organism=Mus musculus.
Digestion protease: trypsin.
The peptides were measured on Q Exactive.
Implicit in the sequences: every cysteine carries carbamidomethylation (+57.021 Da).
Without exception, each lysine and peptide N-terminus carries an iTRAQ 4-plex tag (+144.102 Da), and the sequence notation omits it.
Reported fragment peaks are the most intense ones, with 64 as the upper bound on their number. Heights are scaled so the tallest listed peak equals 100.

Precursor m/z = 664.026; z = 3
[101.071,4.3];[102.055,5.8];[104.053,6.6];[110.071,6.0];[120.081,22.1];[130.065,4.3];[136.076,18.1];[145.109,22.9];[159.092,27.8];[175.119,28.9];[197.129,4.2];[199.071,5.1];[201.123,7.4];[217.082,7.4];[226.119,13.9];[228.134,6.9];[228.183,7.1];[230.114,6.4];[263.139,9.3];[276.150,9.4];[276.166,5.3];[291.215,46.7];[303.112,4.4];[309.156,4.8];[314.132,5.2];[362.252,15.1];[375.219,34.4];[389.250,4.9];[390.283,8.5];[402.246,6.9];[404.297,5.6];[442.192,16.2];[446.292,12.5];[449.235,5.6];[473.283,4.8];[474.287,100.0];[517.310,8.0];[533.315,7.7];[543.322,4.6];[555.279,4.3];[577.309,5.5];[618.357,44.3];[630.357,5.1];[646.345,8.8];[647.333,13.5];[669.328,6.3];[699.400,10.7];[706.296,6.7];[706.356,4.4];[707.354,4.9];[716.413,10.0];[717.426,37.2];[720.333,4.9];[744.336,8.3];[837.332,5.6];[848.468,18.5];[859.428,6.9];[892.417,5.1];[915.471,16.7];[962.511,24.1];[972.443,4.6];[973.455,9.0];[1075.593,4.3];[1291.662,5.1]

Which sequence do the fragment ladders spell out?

The precursor at m/z 664.026, charge 3+, has a neutral mass of 1989.056 Da.

Series: y; read from: C-terminus; start: water plus a proton (19.018):
y1 175.119: +156.101 = R
y2 276.166: +101.047 = T
y3 389.250: +113.084 = L/I
y4 517.310: +128.060 = Q
y5 618.357: +101.047 = T
y6 717.426: +99.069 = V
y7 848.468: +131.042 = M
y8 962.511: +114.043 = N
y9 1075.593: +113.082 = L/I
y11 1291.662: +216.069 = a gap (could be D + T, or E + S, in either order)
Subtract the last y ion from the whole peptide (MH+): 698.40 = a gap, not read here

Start at 1.007 (a proton) and follow the b series from the N-terminus:
b1 276.150: +275.143 = M with the terminal +144.10
b2 375.219: +99.069 = V
b3 474.287: +99.068 = V
b5 699.400: +225.113 = a gap (could be P + Q, in either order)
b7 915.471: +216.071 = a gap (could be D + T, or E + S, in either order)

From these steps alone: MVV(225.113 Da)(216.071 Da)LNMVTQLTR. Leu and Ile weigh the same, so both are written L.

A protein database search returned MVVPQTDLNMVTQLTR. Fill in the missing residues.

225.113: PQ, 225.111 by calculation
216.071: TD, 216.075 by calculation
The whole peptide comes to 1989.051 Da, against 1989.056 measured.

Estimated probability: 99%
Marked peaks:
  101.071 immonium Q
  104.053 immonium M
  145.109 intact tag
  175.119 y1
  197.129 VP internal
  199.071 TD-H2O internal
  201.123 VT internal
  217.082 TD internal
  226.119 PQ internal
  228.134 LN internal
  230.114 QT internal
  276.150 b1
  276.166 y2
  375.219 b2
  389.250 y3
  442.192 PQTD internal
  446.292 a3
  474.287 b3
  517.310 y4
  555.279 PQTDL internal
  618.357 y5
  646.345 y11^2
  699.400 b5
  717.426 y6
  848.468 y7
  915.471 b7
  962.511 y8
  1075.593 y9
  1291.662 y11